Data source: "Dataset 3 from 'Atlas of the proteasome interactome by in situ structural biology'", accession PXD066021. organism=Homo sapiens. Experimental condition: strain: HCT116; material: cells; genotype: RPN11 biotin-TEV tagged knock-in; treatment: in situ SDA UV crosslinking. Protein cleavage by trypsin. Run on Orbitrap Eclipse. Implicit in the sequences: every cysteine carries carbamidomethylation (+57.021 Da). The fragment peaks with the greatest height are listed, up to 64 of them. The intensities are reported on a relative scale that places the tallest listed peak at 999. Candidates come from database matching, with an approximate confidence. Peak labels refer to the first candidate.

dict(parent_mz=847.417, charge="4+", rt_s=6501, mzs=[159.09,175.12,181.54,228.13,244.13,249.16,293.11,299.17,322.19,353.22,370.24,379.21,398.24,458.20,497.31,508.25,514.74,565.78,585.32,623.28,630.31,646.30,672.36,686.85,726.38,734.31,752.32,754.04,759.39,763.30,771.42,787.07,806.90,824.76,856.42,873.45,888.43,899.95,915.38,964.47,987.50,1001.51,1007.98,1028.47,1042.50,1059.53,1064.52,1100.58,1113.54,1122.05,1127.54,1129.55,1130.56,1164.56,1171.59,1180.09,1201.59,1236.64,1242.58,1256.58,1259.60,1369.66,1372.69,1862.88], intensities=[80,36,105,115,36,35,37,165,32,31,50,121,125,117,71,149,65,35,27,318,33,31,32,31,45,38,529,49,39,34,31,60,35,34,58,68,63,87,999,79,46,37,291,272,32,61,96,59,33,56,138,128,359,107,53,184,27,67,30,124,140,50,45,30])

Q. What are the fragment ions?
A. y1 at 175.12, y2 at 322.19, y3 at 379.21, y4 at 508.25, y5 at 623.28, y6 at 752.32, y7 at 915.38, y7++ at 458.20, y8 at 1028.47, y8++ at 514.74, y9 at 1127.54, y10 at 1256.58, y11 at 1369.66, y13++ at 806.90, y14++ at 856.42, y15++ at 899.95, y16++ at 964.47, y17++ at 1007.98, y18++ at 1064.52, y20++ at 1164.56, b2 at 228.13, b3 at 299.17, b4 at 398.24, b5 at 497.31, b7 at 726.38, b8 at 873.45, b9 at 1059.53, b10 at 1130.56, b11 at 1259.60, b12 at 1372.69, b21++ at 1180.09, b22++ at 1236.64, y6-H2O at 734.31, b9-NH3 at 1042.50, b10-NH3 at 1113.54, b11-NH3 at 1242.58, b20-NH3++ at 1122.05, b21-NH3++ at 1171.59, a4 at 370.24, precursor+++ at 1129.55, internal DK at 244.13, internal YE at 293.11, imm(W) at 159.09

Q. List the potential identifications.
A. LNAVVNDFWAEISESVDKIEVLYEDEGFR
Confidence: secure, 99%